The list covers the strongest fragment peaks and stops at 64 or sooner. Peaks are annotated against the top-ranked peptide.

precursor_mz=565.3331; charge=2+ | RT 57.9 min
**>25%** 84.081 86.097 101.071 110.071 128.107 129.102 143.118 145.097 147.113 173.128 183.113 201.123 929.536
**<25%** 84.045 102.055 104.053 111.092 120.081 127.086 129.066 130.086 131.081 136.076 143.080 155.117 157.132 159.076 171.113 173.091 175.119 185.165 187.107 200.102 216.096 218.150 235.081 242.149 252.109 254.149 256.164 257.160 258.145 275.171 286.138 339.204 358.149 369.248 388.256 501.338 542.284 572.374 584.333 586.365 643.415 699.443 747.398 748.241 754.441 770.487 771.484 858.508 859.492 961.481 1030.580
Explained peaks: 147.113 (y1); 275.171 (y2); 388.256 (y3); 501.338 (y4); 572.374 (y5); 643.415 (y6); 771.484 (y7); 858.508 (y8); 929.536 (y9); 1030.580 (y10); 201.123 (b2); 129.102 (y1-H2O); 130.086 (y1-NH3); 257.160 (y2-H2O); 258.145 (y2-NH3); 754.441 (y7-NH3); 183.113 (b2-H2O); 254.149 (b3-H2O); 173.128 (a2); 131.081 (int. AS-CO); 143.080 (int. AA); 145.097 (int. TA-CO); 159.076 (int. AS); 173.091 (int. TA); 200.102 (int. QA); 216.096 (int. SQ); 242.149 (int. LQ); 256.164 (int. AAL); 369.248 (int. AALL); 84.045 (imm. Q-NH3); 84.081 (imm. K-NH3); 86.097 (imm. L/I); 101.071 (imm. Q)
Proposed peptides:
1) VTASQAALLQK	0.99
Modifications: none; Precursor mass error: +1.2 ppm; Cleavages seen: 10 of 10; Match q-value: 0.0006; Observed mass: 1128.652 Da

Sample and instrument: Sample details: organism: marine phytoplankton community (marine metagenome); material: seawater particulate biomass on GFF filter; setting: coastal Antarctic surface ocean, shipboard incubation; treatment: iron. The digestion used trypsin. Acquisition instrument: Orbitrap Fusion.